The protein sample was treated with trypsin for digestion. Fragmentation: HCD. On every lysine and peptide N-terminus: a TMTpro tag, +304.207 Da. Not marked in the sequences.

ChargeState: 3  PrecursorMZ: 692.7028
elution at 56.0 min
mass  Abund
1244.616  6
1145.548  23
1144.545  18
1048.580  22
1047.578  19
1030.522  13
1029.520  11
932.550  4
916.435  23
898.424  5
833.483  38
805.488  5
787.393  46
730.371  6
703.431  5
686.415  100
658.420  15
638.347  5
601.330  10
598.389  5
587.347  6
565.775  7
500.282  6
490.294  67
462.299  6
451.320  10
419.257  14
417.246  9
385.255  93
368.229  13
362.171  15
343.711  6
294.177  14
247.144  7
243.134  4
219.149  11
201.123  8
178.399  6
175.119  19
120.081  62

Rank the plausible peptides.
1) NAPVFVDLEGETDPLR | 99%

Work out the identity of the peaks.
120.08,immonium F
175.12,y1
219.15,VF-CO internal
243.13,LE internal
247.14,VF internal
362.17,FVD internal
368.23,y3-NH3
385.26,y3
419.26,b1
462.30,a2
490.29,b2
500.28,y4
587.35,b3
601.33,y5
658.42,a4
686.42,b4
730.37,y6
787.39,y7
805.49,a5
833.48,b5
898.42,y8-H2O
916.44,y8
932.55,b6
1029.52,y9
1030.52,y9 isotope
1047.58,b7
1048.58,b7 isotope
1144.55,y10
1145.55,y10 isotope

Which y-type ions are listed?
y1, y3, y4, y5, y6, y7, y8, y9 and y10.

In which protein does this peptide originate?
DNA-directed RNA polymerases I, II, and III subunit RPABC2 (RPO26, P20435), residues 104 to 119.

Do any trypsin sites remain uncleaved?
None were missed.